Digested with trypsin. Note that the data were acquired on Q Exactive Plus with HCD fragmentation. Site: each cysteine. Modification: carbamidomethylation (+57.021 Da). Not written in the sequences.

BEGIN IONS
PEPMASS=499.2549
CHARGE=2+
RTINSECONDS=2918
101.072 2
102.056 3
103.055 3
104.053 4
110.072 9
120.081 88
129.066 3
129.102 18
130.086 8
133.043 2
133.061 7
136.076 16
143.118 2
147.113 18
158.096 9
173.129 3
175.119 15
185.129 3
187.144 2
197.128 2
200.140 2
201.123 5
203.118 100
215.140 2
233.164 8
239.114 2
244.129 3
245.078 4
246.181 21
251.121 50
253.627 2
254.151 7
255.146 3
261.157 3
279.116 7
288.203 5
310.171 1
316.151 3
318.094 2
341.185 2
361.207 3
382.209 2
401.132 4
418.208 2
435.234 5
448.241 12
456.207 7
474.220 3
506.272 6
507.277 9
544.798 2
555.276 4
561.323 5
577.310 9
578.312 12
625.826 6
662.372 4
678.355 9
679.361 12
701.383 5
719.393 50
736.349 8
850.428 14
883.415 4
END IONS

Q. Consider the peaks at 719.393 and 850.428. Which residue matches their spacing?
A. The gap equals 131.035 and corresponds to methionine (M), which has a residue mass of 131.040.

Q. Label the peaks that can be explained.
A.
ion	m/z
y1	147.113
y2	246.181
y3	361.207
y4	448.241
y5	561.323
y6	662.372
y7	719.393
y8	850.428
b2	279.116
y1-18	129.102
y1-17	130.086
y7-18	701.383
a2	251.121
IS-28 internal	173.129
TI-28 internal	187.144
TI-18 internal	197.128
IS internal	201.123
TI internal	215.140
ISD internal	316.151
immonium M	104.053
immonium F	120.081

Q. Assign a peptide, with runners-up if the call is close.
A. FMGTISDVK - firm

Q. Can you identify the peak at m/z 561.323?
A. m/z 561.323 is due to y5, that is, the last 5 residues (ISDVK), charge 1+.

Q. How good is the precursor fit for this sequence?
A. Since the calculated m/z is 499.2548, the error works out to +0.2 ppm.

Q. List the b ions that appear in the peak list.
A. b2.